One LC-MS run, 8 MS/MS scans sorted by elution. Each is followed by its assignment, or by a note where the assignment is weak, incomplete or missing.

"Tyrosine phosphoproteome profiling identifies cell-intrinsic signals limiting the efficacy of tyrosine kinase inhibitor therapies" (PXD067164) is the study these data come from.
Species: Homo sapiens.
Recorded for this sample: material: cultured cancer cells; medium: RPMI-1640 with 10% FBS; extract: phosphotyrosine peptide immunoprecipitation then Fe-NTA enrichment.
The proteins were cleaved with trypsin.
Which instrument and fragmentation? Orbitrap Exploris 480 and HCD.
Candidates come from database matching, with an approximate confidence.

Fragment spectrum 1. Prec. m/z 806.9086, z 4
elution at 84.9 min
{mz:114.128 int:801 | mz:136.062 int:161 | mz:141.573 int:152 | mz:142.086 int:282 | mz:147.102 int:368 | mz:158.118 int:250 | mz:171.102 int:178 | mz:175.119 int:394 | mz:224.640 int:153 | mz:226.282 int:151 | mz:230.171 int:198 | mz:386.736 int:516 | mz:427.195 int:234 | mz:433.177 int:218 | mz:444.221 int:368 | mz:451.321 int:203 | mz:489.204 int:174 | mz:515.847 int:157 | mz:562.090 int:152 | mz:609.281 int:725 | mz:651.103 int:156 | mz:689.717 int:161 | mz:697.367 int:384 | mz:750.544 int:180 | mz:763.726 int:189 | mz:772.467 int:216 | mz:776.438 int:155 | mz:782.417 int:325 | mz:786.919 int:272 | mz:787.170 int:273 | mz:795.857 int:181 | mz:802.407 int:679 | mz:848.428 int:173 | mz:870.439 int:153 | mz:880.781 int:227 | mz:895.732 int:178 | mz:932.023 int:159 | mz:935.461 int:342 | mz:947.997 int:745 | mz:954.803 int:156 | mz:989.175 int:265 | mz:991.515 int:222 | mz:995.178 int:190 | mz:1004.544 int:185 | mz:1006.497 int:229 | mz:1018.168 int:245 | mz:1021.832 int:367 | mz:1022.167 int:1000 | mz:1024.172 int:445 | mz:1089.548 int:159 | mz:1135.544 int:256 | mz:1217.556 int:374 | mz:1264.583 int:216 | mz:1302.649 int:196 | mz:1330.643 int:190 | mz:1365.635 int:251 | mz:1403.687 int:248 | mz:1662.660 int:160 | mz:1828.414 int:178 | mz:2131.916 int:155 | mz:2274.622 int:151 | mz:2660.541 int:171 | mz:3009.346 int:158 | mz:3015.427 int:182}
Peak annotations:
- y1+, 175.119
- y4+, 444.221
- y8+, 848.428
- y9+, 935.461
- y10+, 1006.497
- y11+, 1135.544
- y12+, 1264.583
- y13+, 1365.635
- y15++, 947.997
- y16++, 1004.544
- b4+, 772.467
- b4++, 386.736
- b7+, 1217.556
- b7++, 609.281
- b8+, 1330.643
- b12+++, 697.367
- y4-NH3+, 427.195
- a8+, 1302.649
- precursor-H3PO4++++, 782.417
- precursor-H2O++++, 802.407
Interpretation: (tmtpro)-RPVDSY(ph)DIPK(tmtpro)TEEASSGFLPGDR
How sure: almost certain
Calculated mass: 3223.6048 Da
Protein: LIM domain only protein 7 (LMO7, Q8WWI1)
Neutral mass: 3223.605 Da

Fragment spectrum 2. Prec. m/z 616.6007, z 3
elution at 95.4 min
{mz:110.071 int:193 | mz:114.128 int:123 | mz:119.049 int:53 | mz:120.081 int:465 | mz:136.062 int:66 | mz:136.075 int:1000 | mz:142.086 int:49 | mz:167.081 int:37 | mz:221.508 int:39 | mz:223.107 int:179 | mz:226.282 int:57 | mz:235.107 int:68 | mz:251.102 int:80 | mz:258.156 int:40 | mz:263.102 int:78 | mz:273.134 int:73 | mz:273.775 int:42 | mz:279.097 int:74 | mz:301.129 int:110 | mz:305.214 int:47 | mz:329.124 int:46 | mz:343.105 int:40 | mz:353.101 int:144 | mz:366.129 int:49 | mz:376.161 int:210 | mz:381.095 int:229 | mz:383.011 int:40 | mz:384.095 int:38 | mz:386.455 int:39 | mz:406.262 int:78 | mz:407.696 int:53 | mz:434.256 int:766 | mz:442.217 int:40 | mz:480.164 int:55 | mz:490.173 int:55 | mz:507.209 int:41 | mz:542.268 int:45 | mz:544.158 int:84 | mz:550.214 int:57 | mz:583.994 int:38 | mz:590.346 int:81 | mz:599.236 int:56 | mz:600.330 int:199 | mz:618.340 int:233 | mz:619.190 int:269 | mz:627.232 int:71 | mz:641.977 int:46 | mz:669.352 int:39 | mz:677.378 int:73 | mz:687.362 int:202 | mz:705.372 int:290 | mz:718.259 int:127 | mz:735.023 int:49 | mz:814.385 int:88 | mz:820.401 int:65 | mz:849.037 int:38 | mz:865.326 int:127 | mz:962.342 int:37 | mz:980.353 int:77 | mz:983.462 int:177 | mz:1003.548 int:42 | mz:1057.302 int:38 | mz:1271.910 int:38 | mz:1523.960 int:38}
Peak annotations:
- y3+, 376.161
- y4+, 619.190
- y5+, 718.259
- y6+, 865.326
- y7+, 980.353
- b1+, 434.256
- b3+, 618.340
- b4+, 705.372
- b6+, 983.462
- y7-H2O+, 962.342
- b3-H2O+, 600.330
- b4-H2O+, 687.362
- a1+, 406.262
- a3+, 590.346
- a4+, 677.378
- internal-SY-CO, 223.107
- internal-DF-CO, 235.107
- internal-SY, 251.102
- internal-DF, 263.102
- internal-HY-CO, 273.134
- internal-YD, 279.097
- internal-HY, 301.129
- internal-VY(ph), 343.105
- internal-Y(ph)H-CO, 353.101
- internal-SYD, 366.129
- internal-Y(ph)H, 381.095
- internal-VY(ph)H, 480.164
- internal-FVY(ph), 490.173
- internal-Y(ph)HY, 544.158
- internal-PSSYD, 550.214
- internal-FVY(ph)H, 627.232
- imm(H), 110.071
- imm(F), 120.081
- imm(Y), 136.075
- tag ion, 305.214
Interpretation: (tmtpro)-EPSSYDFVY(ph)HYG
How sure: almost certain
Calculated mass: 1846.7776 Da
Protein: Engulfment and cell motility protein 2 (ELMO2, Q96JJ3)
Neutral mass: 1846.780 Da

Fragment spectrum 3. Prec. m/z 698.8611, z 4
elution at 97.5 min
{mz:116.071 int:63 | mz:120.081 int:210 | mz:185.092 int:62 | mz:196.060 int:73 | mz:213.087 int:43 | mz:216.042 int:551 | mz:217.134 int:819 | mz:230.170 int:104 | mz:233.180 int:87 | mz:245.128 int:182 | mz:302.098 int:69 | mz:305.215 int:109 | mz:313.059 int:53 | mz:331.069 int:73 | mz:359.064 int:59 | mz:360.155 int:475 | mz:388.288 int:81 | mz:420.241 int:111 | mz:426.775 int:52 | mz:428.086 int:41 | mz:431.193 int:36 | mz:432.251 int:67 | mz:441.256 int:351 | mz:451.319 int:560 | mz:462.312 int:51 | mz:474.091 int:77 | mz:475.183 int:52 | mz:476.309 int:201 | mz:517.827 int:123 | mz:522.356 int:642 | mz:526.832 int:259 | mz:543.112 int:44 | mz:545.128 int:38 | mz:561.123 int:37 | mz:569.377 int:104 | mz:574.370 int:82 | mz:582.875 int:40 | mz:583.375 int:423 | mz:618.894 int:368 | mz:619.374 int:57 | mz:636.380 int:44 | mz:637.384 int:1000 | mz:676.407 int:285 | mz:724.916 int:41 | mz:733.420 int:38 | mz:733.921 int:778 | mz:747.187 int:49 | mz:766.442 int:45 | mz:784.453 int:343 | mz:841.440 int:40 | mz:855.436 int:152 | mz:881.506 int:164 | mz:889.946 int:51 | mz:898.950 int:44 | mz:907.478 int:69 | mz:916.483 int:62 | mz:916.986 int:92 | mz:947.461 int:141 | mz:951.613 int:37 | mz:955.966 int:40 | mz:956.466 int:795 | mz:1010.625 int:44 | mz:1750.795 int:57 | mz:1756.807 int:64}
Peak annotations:
- y1+, 451.319
- y2+, 522.356
- y3+, 637.384
- y4+, 784.453
- y5+, 881.506
- y5++, 441.256
- b1+, 420.241
- b2++, 426.775
- b3+, 951.613
- b3++, 476.309
- b4++, 526.832
- b5++, 583.375
- b6++, 618.894
- b7++, 676.407
- b8++, 733.921
- b9++, 855.436
- b10++, 898.950
- b11++, 956.466
- y3-H2O+, 619.374
- y4-H2O+, 766.442
- y5-H2O++, 432.251
- b4-H2O++, 517.827
- b5-H2O++, 574.370
- b8-H2O++, 724.916
- b10-H2O++, 889.946
- b11-H2O++, 947.461
- internal-DP-CO, 185.092
- internal-DP, 213.087
- internal-PF-CO, 217.134
- internal-PF, 245.128
- internal-ADD, 302.098
- internal-Y(ph)S-H2O, 313.059
- internal-Y(ph)S, 331.069
- internal-DY(ph), 359.064
- internal-DPF, 360.155
- internal-PFDA, 431.193
- internal-DDY(ph), 474.091
- internal-DPFD, 475.183
- internal-ADDY(ph), 545.128
- internal-DDY(ph)S, 561.123
- imm(F), 120.081
- imm(Y(ph)), 216.042
- tag ion, 305.215
Interpretation: (tmtpro)-DK(tmtpro)VTIADDY(ph)SDPFDAK(tmtpro)
How sure: almost certain
Calculated mass: 2791.4139 Da
Protein: SH2 domain-containing adapter protein B (SHB, Q15464)
Neutral mass: 2791.415 Da

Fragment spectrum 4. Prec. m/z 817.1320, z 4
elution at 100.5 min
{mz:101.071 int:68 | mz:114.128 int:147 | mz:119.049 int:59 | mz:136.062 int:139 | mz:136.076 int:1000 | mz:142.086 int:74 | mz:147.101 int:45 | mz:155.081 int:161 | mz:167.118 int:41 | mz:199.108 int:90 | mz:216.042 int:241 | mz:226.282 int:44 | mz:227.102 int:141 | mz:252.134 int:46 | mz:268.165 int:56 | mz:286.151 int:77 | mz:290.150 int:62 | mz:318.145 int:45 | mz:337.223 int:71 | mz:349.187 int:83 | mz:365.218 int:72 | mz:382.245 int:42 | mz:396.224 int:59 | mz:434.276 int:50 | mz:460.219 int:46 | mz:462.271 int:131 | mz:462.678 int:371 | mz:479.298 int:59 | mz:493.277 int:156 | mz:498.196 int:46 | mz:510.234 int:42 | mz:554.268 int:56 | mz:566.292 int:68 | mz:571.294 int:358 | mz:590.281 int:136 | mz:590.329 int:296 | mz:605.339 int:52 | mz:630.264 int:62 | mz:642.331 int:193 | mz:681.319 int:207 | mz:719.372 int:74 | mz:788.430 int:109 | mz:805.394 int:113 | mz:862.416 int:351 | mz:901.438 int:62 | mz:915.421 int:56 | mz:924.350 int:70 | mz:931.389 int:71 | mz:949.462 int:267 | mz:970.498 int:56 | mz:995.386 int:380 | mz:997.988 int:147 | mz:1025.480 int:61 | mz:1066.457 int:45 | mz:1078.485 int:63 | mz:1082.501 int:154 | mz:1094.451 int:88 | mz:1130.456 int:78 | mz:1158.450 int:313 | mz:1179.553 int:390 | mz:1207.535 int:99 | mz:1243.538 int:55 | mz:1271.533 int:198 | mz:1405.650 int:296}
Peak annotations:
- y5+, 571.294
- y5++, 286.151
- y6+, 642.331
- y7+, 805.394
- y8+, 862.416
- y9+, 1025.480
- y10+, 1082.501
- y11+, 1179.553
- y11++, 590.281
- y13+, 1405.650
- y18++, 949.462
- y19++, 997.988
- b3+, 566.292
- b4+, 681.319
- b5+, 924.350
- b6+, 995.386
- b7+, 1158.450
- b8+, 1271.533
- y5-NH3+, 554.268
- b6-CH4SO+, 931.389
- b7-CH4SO+, 1094.451
- b8-CH4SO+, 1207.535
- a7+, 1130.456
- a8+, 1243.538
- internal-PG, 155.081
- internal-PE-CO, 199.108
- internal-PE, 227.102
- internal-PPG, 252.134
- internal-PGL, 268.165
- internal-PGY, 318.145
- internal-PPPG, 349.187
- internal-PPGL, 365.218
- internal-PGLQ, 396.224
- internal-PPPGL, 462.271
- internal-PPGLQ, 493.277
- internal-PPPGLQ, 590.329
- imm(Q), 101.071
- imm(Y), 136.076
- imm(Y(ph)), 216.042
Interpretation: (tmtpro)-GGM(ox)DY(ph)AYIPPPGLQPEPGYGYAPNQGR
How sure: almost certain
Calculated mass: 3264.4912 Da
Protein: Lipoma-preferred partner (LPP, Q93052)
Neutral mass: 3264.499 Da

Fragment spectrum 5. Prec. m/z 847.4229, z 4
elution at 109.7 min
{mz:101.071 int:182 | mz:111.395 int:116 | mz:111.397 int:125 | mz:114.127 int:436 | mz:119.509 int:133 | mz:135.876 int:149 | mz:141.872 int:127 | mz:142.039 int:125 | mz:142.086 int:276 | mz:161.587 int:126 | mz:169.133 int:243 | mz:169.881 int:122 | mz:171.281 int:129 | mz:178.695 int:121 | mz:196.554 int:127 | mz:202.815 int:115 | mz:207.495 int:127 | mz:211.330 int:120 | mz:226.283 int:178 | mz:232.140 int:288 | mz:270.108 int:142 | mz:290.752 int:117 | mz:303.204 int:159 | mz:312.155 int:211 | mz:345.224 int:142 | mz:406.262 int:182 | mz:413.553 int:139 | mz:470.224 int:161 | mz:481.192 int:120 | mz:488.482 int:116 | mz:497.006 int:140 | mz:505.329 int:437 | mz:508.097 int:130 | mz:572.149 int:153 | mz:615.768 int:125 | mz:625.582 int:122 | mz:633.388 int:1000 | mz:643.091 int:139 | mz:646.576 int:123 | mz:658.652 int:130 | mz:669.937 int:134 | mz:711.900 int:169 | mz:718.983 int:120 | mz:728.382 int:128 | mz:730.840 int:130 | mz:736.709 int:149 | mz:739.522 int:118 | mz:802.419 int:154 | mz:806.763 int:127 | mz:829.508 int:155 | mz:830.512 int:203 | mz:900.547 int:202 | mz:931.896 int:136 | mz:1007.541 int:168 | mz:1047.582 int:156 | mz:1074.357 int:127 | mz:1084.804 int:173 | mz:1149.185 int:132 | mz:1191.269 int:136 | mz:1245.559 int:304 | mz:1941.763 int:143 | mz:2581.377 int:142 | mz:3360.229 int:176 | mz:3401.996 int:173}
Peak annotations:
- y2+, 232.140
- y3+, 345.224
- y10+, 1245.559
- b1+, 406.262
- b2+, 505.329
- b3+, 633.388
- b5+, 829.508
- b6+, 900.547
- b7+, 1047.582
- internal-GPD, 270.108
- internal-PVD, 312.155
- internal-PVDAS, 470.224
- imm(Q), 101.071
Interpretation: (tmtpro)-TVQPVAM(ox)GPDGLPVDASSVSNNY(ph)IQTLGR
How sure: highly likely
Calculated mass: 3385.6550 Da
Protein: Catenin delta-1 (CTNND1, O60716)
Neutral mass: 3385.662 Da

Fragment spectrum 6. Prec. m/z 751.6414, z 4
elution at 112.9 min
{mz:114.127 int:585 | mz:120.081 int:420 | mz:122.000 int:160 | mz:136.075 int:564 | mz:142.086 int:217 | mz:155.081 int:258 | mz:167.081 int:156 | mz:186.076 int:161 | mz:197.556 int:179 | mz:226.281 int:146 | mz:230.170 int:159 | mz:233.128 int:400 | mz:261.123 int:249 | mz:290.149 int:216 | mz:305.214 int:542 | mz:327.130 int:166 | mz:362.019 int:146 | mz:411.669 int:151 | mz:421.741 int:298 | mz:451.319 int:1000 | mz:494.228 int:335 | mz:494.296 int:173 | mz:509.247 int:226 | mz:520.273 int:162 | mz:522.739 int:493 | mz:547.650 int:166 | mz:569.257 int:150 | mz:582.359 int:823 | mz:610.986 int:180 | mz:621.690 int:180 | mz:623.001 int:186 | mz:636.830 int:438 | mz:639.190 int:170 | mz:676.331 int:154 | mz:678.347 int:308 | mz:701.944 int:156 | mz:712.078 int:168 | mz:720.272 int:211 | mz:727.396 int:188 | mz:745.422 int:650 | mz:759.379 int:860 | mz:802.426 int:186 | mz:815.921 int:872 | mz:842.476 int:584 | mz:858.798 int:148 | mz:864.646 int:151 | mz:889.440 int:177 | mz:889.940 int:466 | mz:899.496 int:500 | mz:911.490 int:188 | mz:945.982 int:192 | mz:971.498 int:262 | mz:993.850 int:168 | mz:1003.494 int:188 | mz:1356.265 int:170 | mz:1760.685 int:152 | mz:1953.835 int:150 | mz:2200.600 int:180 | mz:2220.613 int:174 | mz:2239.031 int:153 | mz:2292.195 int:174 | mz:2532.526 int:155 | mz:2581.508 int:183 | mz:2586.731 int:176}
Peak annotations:
- y1+, 451.319
- y2+, 582.359
- y3+, 745.422
- y4+, 842.476
- y4++, 421.741
- y5+, 899.496
- b4++, 636.830
- b7++, 759.379
- b8++, 815.921
- b9++, 889.440
- b10++, 945.982
- b11++, 1003.494
- b5-H2O++, 678.347
- internal-GP, 155.081
- internal-PY-CO, 233.128
- internal-PY, 261.123
- imm(Y), 136.075
- tag ion, 305.214
Interpretation: (tmtpro)-YY(ph)K(tmtpro)ETSGLM(ox)LDVGPYMK(tmtpro)
How sure: more likely than not
Also possible: (tmtpro)-Y(ph)YK(tmtpro)ETSGLM(ox)LDVGPYMK(tmtpro) [less likely]
The peaks do not settle the modification site.
Protein: Phospholysine phosphohistidine inorganic pyrophosphate phosphatase (LHPP, Q9H008)
Neutral mass: 3002.536 Da

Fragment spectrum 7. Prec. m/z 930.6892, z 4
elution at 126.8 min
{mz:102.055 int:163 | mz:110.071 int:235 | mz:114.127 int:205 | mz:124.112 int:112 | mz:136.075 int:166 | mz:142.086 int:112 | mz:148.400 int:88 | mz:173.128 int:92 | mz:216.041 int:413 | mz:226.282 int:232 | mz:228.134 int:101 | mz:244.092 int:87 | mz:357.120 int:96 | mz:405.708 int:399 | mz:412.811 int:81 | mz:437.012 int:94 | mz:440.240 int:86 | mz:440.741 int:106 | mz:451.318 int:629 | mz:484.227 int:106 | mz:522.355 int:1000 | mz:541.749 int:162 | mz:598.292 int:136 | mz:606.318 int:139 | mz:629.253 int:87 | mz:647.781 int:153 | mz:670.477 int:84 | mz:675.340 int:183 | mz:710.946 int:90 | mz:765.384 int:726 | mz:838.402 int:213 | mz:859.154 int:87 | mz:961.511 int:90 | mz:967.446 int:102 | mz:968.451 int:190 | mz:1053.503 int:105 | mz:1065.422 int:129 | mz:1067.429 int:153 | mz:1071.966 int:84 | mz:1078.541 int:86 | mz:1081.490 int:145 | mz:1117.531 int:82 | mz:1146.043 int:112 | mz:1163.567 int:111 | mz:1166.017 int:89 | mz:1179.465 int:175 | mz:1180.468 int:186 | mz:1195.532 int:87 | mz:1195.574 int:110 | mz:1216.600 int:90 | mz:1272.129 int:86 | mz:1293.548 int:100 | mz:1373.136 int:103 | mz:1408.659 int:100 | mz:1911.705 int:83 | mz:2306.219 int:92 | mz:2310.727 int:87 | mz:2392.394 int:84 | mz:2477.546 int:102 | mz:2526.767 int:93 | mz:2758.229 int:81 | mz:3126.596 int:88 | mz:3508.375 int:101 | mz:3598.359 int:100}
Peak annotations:
- y1+, 451.318
- y2+, 522.355
- y3+, 765.384
- b2+, 606.318
- b5+, 1065.422
- b6+, 1179.465
- b3-H3PO4+, 675.340
- b4-H3PO4+, 838.402
- b5-H3PO4+, 967.446
- b6-H3PO4+, 1081.490
- internal-ADG, 244.092
- imm(E), 102.055
- imm(H), 110.071
- imm(Y), 136.075
- imm(Y(ph)), 216.041
- b6+ 13C, 1180.468
Interpretation: (tmtpro)-WDS(ph)YENLSADGEVLHTQGPVDGSLY(ph)AK(tmtpro)
How sure: highly likely
Calculated mass: 3718.7090 Da
Protein: Tensin-3 (TNS3, Q68CZ2)
Neutral mass: 3718.728 Da

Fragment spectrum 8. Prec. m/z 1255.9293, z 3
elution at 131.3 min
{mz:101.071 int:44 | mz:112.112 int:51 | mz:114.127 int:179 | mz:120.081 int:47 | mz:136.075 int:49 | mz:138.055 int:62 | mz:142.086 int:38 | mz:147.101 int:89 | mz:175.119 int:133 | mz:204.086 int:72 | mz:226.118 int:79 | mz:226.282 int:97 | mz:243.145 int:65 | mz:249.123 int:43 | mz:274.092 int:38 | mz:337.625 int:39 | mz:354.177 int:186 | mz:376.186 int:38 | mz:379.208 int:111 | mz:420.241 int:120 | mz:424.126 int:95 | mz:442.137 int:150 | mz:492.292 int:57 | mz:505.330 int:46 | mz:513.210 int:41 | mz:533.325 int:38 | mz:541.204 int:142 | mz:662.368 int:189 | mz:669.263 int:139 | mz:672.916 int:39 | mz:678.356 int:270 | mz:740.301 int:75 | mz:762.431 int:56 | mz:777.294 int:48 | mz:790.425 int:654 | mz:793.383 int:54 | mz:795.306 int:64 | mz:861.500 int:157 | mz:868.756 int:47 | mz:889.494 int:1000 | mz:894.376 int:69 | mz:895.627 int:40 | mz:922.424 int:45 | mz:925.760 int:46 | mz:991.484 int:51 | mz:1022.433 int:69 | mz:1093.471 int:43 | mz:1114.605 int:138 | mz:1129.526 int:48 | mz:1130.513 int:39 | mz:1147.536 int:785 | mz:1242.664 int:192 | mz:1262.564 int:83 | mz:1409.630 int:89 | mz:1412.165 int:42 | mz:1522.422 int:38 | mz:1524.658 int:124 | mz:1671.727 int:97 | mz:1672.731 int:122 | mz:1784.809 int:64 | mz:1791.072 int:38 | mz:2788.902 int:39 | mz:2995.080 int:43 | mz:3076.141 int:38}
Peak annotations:
- y1+, 175.119
- y3+, 379.208
- y4+, 492.292
- y6+, 678.356
- y7+, 793.383
- y8+, 922.424
- y10+, 1147.536
- y11+, 1262.564
- y12+, 1409.630
- y13+, 1524.658
- y14+, 1671.727
- y15+, 1784.809
- b1+, 420.241
- b2+, 533.325
- b3+, 662.368
- b4+, 790.425
- b5+, 889.494
- b7+, 1114.605
- b8+, 1242.664
- y10-H2O+, 1129.526
- y10-NH3+, 1130.513
- a2+, 505.330
- a4+, 762.431
- a5+, 861.500
- internal-PQ, 226.118
- internal-PQQ, 354.177
- internal-LFD, 376.186
- internal-PTY(ph)-H2O, 424.126
- internal-PTY(ph), 442.137
- internal-PTY(ph)V, 541.204
- internal-PTY(ph)VQ, 669.263
- internal-PTY(ph)VQA, 740.301
- internal-PQQPTY(ph), 795.306
- imm(Q), 101.071
- imm(F), 120.081
- imm(Y), 136.075
- y14+ 13C, 1672.731
Interpretation: (tmtpro)-DIEQVPQQPTY(ph)VQALFDFDPQEDGELGFR
How sure: highly likely
Also possible: (tmtpro)-DIEQVPQQPT(ph)YVQALFDFDPQEDGELGFR [less likely]
The peaks do not settle the modification site.
Calculated mass: 3764.7572 Da
Protein: Growth factor receptor-bound protein 2 (GRB2, P62993)
Neutral mass: 3764.766 Da